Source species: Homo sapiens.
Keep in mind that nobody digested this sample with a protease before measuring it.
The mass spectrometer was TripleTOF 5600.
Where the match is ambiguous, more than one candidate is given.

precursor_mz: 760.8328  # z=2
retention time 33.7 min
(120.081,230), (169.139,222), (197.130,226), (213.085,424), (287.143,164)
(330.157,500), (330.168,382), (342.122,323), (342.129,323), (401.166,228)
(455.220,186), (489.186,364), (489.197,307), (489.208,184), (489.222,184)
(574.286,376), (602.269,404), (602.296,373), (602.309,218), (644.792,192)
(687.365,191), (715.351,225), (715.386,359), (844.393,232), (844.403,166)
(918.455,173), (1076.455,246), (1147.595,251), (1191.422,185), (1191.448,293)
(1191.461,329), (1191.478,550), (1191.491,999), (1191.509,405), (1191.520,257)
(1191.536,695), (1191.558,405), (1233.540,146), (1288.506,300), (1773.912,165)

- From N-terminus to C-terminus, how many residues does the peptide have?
  Peptide length = 13 residues.

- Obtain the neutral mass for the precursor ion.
  From (m/z − 1.00728) × 2 we get 1519.651 Da.

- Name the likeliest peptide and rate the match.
  LPDEFIECEDPVD, 0.99

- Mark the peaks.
  330.168 y3+; 455.220 b4+; 602.269 b5+; 715.351 b6+; 844.403 b7+; 1076.455 b9+; 1191.491 b10+; 1288.506 b11+; 574.286 a5+; 687.365 a6+; 342.129 int. PDE; 489.197 int. PDEF; 120.081 immonium F

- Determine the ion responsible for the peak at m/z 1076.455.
  The ion observed at m/z 1076.455 is b9+. It represents the first 9 residues (LPDEFIECE), charge 1+.

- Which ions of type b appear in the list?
  b4, b5, b6, b7, b9, b10 and b11.